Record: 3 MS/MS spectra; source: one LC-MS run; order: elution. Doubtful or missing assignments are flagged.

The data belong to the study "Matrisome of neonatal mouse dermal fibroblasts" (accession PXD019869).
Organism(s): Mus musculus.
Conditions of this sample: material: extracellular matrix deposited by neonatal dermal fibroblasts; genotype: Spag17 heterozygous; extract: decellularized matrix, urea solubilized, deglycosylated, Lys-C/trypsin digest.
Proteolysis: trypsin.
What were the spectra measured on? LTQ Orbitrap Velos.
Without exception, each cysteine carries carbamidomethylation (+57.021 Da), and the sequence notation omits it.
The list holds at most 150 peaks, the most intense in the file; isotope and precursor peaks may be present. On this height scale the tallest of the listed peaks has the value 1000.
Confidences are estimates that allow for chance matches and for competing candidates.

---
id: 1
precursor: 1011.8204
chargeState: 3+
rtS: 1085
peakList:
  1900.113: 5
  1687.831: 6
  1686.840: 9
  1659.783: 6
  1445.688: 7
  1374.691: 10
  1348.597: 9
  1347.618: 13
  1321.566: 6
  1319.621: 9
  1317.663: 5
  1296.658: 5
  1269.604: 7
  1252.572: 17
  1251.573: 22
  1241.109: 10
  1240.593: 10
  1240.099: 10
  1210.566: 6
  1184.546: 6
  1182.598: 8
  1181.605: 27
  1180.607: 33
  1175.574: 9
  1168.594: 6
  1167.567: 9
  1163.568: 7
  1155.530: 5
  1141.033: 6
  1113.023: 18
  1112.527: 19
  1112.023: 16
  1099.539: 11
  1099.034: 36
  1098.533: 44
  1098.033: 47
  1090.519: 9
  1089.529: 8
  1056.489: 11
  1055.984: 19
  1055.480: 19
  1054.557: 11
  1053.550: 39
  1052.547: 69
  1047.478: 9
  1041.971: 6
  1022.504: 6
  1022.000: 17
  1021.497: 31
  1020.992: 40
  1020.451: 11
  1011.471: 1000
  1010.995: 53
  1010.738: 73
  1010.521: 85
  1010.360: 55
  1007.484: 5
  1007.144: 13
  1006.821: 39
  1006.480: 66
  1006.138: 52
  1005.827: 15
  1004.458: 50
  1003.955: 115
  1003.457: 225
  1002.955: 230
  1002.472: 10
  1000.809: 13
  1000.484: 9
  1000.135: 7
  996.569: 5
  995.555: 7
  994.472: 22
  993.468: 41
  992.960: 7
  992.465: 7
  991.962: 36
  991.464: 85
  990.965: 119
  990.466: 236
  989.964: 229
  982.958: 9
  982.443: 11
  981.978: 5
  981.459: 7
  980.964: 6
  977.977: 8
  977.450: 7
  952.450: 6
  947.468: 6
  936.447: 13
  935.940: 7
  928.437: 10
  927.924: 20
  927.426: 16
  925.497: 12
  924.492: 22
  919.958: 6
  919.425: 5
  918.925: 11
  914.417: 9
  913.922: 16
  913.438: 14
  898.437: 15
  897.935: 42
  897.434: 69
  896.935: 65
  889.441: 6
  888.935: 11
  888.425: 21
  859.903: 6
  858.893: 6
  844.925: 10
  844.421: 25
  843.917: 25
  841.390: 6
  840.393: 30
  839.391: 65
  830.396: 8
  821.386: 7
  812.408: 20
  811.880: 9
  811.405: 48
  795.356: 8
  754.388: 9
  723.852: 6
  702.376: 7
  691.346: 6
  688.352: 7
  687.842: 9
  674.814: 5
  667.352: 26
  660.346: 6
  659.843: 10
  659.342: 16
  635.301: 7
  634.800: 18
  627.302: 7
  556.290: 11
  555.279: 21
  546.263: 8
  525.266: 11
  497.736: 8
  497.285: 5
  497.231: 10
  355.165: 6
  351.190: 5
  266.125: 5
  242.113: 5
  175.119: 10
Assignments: y(1) +R at 175.12, y(5) at 497.29, y(7) +P(+15.99)G at 667.35, y(8) +S at 754.39, y(9) +G at 811.41, y(10) +I at 924.49, y(12) +GA at 1052.55, y(13) +Q at 1180.61, y(14) +H at 1317.66, y(14)(2+) at 659.34, y(15) +G at 1374.69, y(15)(2+) at 687.84, y(19) at 1686.84, y(19)(2+) at 843.92, y(23)(2+) at 1020.99, y(25)(2+) +PG at 1098.03, y(28)(2+) +P(+15.99)GN at 1240.10, b(3) +GHR at 351.19, b(5) +GF at 555.28, b(8) +P(+15.99)GN at 839.39, b(9) +P at 936.45, b(10) +G at 993.47, b(10)(2+) at 497.23, b(11) +P at 1090.52, b(14) +P(+15.99)GS at 1347.62, b(18) at 1659.78, b(18)(2+) at 830.40, b(19)(2+) +G at 858.89, b(20)(2+) +H at 927.43, b(23)(2+) +QGA at 1055.48, b(24)(2+) +I at 1112.02, y(13)-NH3 at 1163.57, y(25)-NH3(2+) at 1089.53, b(8)-H2O at 821.39, b(20)-NH3(2+) at 918.93, b(21)-H2O(2+) at 982.44, a(14) at 1319.62, p-H2O(3+) at 1005.83, p-NH3(3+) at 1006.14, int(P(+15.99)GA) at 242.11, int(HQ) at 266.13, b(10)(2+) iso1 at 497.74, y(14)(2+) iso1 at 659.84, y(14)(2+) iso2 at 660.35, y(9) iso1 at 812.41, b(8) iso1 at 840.39, b(8) iso2 at 841.39, y(19)(2+) iso1 at 844.42, y(19)(2+) iso2 at 844.93, b(20)-NH3(2+) iso1 at 919.43, y(10) iso1 at 925.50, b(20)(2+) iso1 at 927.92, b(10) iso1 at 994.47, p-NH3(3+) iso1 at 1006.48, p-NH3(3+) iso2 at 1006.82, y(23)(2+) iso1 at 1021.50, y(23)(2+) iso2 at 1022.00, y(23)(2+) iso3 at 1022.50, y(12) iso1 at 1053.55, y(12) iso2 at 1054.56, b(23)(2+) iso1 at 1055.98, b(23)(2+) iso2 at 1056.49, y(25)(2+) iso1 at 1098.53, y(25)(2+) iso2 at 1099.03, y(25)(2+) iso3 at 1099.54, b(24)(2+) iso1 at 1112.53, b(24)(2+) iso2 at 1113.02, y(13) iso1 at 1181.61, y(13) iso2 at 1182.60, y(28)(2+) iso1 at 1240.59, y(19) iso1 at 1687.83
Likeliest peptide: GHRGFP(+15.99)GNPGPP(+15.99)GSP(+15.99)GAAGHQGAIGSP(+15.99)GPAGPR
Chance of being right: 0.70
Next best: none close

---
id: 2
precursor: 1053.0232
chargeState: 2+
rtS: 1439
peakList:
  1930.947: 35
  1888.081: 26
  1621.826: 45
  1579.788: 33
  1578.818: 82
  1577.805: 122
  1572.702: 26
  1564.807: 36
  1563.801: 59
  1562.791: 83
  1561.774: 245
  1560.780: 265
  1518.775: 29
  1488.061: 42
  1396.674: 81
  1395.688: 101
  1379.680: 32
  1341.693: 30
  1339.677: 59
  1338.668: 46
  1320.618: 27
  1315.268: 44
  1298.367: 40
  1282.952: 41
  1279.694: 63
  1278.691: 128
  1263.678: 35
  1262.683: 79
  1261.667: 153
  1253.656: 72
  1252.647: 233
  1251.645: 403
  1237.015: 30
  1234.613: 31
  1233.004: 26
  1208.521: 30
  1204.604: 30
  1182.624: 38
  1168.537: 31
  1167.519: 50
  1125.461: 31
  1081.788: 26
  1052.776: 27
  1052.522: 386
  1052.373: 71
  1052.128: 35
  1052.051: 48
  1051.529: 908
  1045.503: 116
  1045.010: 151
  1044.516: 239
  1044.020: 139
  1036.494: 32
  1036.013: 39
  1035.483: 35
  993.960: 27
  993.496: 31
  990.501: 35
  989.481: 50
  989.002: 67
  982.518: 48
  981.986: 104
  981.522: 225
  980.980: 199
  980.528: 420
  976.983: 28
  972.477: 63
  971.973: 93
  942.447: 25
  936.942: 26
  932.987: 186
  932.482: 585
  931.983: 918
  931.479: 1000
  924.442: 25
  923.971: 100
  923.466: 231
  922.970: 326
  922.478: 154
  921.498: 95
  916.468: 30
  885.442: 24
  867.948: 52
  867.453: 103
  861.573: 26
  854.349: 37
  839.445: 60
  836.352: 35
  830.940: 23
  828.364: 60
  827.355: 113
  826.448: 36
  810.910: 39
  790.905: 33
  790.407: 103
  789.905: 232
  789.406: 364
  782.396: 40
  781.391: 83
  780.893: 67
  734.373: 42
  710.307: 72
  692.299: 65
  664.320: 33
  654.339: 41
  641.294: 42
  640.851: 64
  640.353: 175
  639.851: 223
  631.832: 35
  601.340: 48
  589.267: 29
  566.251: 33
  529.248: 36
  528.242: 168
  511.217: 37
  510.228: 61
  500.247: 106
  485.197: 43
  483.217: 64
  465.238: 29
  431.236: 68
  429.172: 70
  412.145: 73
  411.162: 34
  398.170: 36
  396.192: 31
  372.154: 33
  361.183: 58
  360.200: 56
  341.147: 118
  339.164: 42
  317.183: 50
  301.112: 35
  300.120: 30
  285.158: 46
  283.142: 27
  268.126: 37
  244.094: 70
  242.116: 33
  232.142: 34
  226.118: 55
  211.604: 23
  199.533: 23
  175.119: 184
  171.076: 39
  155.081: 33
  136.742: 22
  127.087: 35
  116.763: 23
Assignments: y(1) +R at 175.12, y(3) +GE at 361.18, y(13) at 1278.69, y(13)(2+) at 639.85, y(16) +P(+15.99)GE at 1577.81, y(16)(2+) at 789.41, y(18)(2+) +GV at 867.45, y(19)(2+) +Q at 931.48, y(20)(2+) +D at 989.00, b(3) +AGD at 244.09, b(4) +Q at 372.15, b(5) +G at 429.17, b(6) +V at 528.24, b(7) +P(+15.99) at 641.29, b(9) +GE at 827.36, b(13) at 1167.52, b(21) at 1930.95, y(6)-NH3 at 654.34, y(9)-NH3 at 921.50, y(13)-NH3 at 1261.67, y(16)-NH3 at 1560.78, y(16)-NH3(2+) at 780.89, y(19)-H2O(2+) at 922.48, y(19)-NH3(2+) at 922.97, b(5)-H2O at 411.16, b(5)-NH3 at 412.15, b(6)-H2O at 510.23, b(6)-NH3 at 511.22, a(6) at 500.25, p-H2O(2+) at 1044.02, p-NH3(2+) at 1044.52, int(GP-CO) at 127.09, int(GP) at 155.08, int(P(+15.99)G) at 171.08, int(P(+15.99)GA) at 242.12, int(QGV) at 285.16, int(P(+15.99)GE) at 300.12, b(6) iso1 at 529.25, y(13)(2+) iso1 at 640.35, y(13)(2+) iso2 at 640.85, y(16)-NH3(2+) iso1 at 781.39, y(16)(2+) iso1 at 789.91, y(16)(2+) iso2 at 790.41, y(16)(2+) iso3 at 790.91, b(9) iso1 at 828.36, y(18)(2+) iso1 at 867.95, y(19)-NH3(2+) iso1 at 923.47, y(19)-NH3(2+) iso2 at 923.97, y(19)(2+) iso1 at 931.98, y(19)(2+) iso2 at 932.48, y(19)(2+) iso3 at 932.99, p-NH3(2+) iso1 at 1045.01, p-NH3(2+) iso2 at 1045.50, y(13) iso1 at 1279.69, y(16)-NH3 iso1 at 1561.77, y(16)-NH3 iso2 at 1562.79, y(16)-NH3 iso3 at 1563.80, y(16) iso1 at 1578.82
Likeliest peptide: AGDQGVP(+15.99)GEP(+15.99)GAVGPLGPRGER
Chance of being right: 0.40
Next best: none close

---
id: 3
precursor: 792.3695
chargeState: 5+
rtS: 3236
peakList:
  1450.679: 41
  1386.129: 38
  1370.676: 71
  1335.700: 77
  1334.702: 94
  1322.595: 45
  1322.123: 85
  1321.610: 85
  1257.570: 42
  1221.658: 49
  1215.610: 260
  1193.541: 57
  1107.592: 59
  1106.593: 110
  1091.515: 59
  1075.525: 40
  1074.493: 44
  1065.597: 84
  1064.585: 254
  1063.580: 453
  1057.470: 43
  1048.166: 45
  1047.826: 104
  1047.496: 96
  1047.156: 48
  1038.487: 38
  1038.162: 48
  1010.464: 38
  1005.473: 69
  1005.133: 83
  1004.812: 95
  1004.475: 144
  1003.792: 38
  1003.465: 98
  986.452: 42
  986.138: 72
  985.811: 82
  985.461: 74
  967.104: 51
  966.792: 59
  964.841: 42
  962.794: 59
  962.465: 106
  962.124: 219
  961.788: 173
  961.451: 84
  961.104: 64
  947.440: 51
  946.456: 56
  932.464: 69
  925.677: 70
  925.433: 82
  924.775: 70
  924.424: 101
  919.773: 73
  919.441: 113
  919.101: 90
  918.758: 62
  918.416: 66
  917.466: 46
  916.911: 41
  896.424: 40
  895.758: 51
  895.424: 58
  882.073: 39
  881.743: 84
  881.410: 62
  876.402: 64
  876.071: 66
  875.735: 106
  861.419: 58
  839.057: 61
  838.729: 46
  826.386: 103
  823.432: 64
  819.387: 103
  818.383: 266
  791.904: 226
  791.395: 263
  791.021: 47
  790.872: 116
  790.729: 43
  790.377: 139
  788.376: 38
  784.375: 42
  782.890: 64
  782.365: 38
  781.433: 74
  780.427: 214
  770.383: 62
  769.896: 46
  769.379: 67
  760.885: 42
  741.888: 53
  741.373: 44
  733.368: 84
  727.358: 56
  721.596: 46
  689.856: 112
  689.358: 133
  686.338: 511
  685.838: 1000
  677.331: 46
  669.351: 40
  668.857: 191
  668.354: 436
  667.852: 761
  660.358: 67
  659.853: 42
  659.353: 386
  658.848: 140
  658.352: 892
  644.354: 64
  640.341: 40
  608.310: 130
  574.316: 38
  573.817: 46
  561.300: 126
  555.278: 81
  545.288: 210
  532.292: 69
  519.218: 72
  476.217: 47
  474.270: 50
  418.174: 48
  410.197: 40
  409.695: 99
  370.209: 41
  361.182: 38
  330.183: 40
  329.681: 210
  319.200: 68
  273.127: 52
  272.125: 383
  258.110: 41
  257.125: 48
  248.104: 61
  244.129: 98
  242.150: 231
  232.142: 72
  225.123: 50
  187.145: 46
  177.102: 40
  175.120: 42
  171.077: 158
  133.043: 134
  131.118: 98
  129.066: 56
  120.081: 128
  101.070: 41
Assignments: y(1) +R at 175.12, y(2) +G at 232.14, y(3) +E at 361.18, y(4) +L at 474.27, y(5) +S at 561.30, y(6) +P at 658.35, y(6)(2+) at 329.68, y(7) +C at 818.38, y(7)(2+) at 409.70, y(8) +Q at 946.46, y(9) +G at 1003.47, y(10) +A at 1074.49, b(2) +LQ at 242.15, b(3) +Q at 370.21, b(12)(2+) at 677.33, b(20)(3+) at 790.73, b(26)(3+) at 985.81, y(6)-H2O at 640.34, y(9)-H2O at 985.46, y(9)-NH3 at 986.45, y(10)-NH3 at 1057.47, b(2)-NH3 at 225.12, b(7)-H2O at 782.37, int(QAG) at 257.13, int(GQ(+0.98)A) at 258.11, imm(Q) at 101.07, imm(F) at 120.08, imm(C(cam)) at 133.04, y(6)(2+) iso1 at 330.18, y(7)(2+) iso1 at 410.20, y(6) iso1 at 659.35, y(6) iso2 at 660.36, y(7) iso1 at 819.39, b(26)(3+) iso1 at 986.14
Likeliest peptide: LQQEATEHVTESEERFRGLEEGQ(+0.98)AQAGQCPSLEGR
Chance of being right: 0.15
Next best: LQQEATEHVTESEERFRGLEEGQAQ(+0.98)AGQCPSLEGR - 0.15
The site of the modification is ambiguous.